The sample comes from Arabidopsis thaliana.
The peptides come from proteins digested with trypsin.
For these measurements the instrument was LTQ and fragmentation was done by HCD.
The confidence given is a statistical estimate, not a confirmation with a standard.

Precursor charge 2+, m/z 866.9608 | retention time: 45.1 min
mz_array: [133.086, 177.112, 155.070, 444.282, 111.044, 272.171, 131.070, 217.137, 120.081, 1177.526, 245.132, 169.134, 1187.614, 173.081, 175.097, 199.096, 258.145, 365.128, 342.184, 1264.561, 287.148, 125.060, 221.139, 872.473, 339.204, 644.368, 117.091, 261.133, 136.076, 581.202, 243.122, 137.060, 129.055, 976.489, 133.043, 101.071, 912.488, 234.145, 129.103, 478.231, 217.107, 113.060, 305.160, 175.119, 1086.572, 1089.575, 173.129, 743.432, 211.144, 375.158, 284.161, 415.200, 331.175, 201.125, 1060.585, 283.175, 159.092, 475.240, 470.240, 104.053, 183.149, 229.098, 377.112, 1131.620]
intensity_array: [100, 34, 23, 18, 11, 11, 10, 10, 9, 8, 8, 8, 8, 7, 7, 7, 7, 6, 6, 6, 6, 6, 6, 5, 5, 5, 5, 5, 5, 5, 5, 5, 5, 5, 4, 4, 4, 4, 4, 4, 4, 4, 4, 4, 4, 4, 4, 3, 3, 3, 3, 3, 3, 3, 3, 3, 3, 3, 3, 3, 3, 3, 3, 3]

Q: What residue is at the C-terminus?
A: K (lysine).

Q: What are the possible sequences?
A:
1. LMTSLTDVEVAEPLSK (almost certain, 99%)

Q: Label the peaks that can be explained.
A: y2 (234.145), y4 (444.282), y6 (644.368), y7 (743.432), y8 (872.473), y10 (1086.572), y11 (1187.614), b2 (245.132), y1-H2O (129.103), b4-H2O (415.200), a2 (217.137), imm M (104.053)